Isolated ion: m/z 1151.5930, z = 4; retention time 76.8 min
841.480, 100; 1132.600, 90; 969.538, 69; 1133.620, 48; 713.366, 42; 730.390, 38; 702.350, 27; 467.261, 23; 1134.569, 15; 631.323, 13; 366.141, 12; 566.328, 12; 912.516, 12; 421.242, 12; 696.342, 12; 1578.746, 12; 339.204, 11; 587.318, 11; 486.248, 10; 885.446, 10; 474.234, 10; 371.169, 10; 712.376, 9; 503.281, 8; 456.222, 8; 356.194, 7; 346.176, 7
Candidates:
1. LNQQFVPFTQLDLSYLQQEAYDRDFLAQVYGAPQLQVEK 60%
Identified fragments: internal PQL (339.204) | internal PFT (346.176) | b3 (356.194) | internal NQQ (371.169) | y7(2+) (421.242) | internal PQLQ (467.261) | internal PFTQ (474.234) | y4 (503.281) | internal PQLQV (566.328) | internal PFTQL (587.318) | b5 (631.323) | internal PFTQLD (702.350) | b6-H2O (712.376) | b6-NH3 (713.366) | b6 (730.390) | y7 (841.480) | y8 (912.516) | y9 (969.538) | y10 (1132.600)

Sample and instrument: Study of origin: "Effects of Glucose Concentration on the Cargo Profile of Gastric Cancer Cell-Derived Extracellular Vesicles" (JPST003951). Species of origin: Mus musculus. Conditions of this sample: strain: GAN-KP gastric cancer cells; material: extracellular vesicles from conditioned medium. Peptides were generated by digestion with trypsin. Data were collected on Q Exactive.